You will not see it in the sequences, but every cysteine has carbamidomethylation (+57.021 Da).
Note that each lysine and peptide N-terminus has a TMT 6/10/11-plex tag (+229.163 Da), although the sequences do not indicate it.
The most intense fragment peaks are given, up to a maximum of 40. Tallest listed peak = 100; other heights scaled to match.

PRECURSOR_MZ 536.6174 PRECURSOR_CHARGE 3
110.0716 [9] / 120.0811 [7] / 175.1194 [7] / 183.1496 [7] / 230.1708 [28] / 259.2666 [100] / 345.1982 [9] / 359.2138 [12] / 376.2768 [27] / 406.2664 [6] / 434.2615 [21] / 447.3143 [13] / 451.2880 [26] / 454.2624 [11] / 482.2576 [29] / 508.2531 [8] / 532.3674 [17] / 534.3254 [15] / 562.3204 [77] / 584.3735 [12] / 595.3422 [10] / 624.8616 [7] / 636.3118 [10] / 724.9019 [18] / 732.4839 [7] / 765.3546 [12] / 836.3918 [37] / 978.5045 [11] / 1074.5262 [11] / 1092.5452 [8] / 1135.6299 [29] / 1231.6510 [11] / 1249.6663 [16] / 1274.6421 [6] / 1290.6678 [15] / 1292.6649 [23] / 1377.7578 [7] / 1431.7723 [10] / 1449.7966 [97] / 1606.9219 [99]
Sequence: GFQPLAEQFGER - 0.99
Modifications: only the fixed ones; Calculated mass: 1606.8306 Da; Intensity explained: 26%; Backbone bonds with an ion: 7 of 11; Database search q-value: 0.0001; Observed mass: 1606.830 Da; Residues the ladder does not order: G1-F2, P4-L5, F9-E11
Identified fragments: [(562.3204, "b3"), (836.3918, "y7"), (230.1708, "tag ion"), (434.2615, "b2"), (534.3254, "a3"), (765.3546, "y6"), (636.3118, "y5"), (508.2531, "y4"), (175.1194, "y1"), (120.0811, "immonium F"), (406.2664, "a2")]

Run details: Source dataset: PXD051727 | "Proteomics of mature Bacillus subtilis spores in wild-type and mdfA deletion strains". Source species: Bacillus subtilis PY79. Conditions of this sample: strain: PY79; material: mature spores; extract: high pH reversed-phase peptide fraction; fraction: 4. Digested with trypsin. Run on Orbitrap Fusion.